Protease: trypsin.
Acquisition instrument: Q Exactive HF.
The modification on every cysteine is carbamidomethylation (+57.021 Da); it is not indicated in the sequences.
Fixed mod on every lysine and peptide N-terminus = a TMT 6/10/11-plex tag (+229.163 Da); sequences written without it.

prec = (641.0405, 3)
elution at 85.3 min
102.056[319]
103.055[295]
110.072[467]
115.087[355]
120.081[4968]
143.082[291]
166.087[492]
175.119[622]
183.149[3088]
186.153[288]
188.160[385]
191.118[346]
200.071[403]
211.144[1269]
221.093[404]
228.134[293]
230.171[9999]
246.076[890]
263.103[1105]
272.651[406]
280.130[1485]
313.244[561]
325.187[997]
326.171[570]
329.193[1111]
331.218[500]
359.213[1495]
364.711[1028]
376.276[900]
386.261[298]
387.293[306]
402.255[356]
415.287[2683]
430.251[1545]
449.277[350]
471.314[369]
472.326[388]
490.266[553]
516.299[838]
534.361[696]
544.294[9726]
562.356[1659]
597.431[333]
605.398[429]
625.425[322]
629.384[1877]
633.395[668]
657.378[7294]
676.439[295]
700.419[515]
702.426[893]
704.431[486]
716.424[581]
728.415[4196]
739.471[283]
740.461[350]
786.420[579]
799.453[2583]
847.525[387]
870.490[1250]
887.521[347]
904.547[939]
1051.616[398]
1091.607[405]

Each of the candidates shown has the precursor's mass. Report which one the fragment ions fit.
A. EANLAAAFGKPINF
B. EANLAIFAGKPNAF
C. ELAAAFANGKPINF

The answer is A. The matched b and y ions number 14 for A, 6 for B and 7 for C.

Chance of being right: 99%
Explained peaks: [(230.171, "whole tag"), (544.294, "b3"), (657.378, "b4"), (120.081, "imm F"), (728.415, "b5"), (183.149, "int(PI-CO)"), (415.287, "int(GK)"), (799.453, "b6"), (629.384, "a4"), (562.356, "int(FGK)"), (430.251, "b2"), (359.213, "b1"), (280.130, "y2"), (211.144, "int(PI)"), (870.490, "b7"), (263.103, "y2-NH3"), (325.187, "int(PIN)"), (904.547, "y6"), (516.299, "a3"), (633.395, "int(AFGK)"), (716.424, "b10++"), (490.266, "y4"), (700.419, "a5"), (331.218, "a1"), (166.087, "y1"), (1051.616, "y7"), (847.525, "y5"), (402.255, "a2"), (115.087, "int(AA-CO)"), (887.521, "y6-NH3"), (625.425, "int(GKPI)"), (102.056, "imm E"), (387.293, "int(GK-CO)"), (228.134, "int(NL)"), (143.082, "int(AA)")]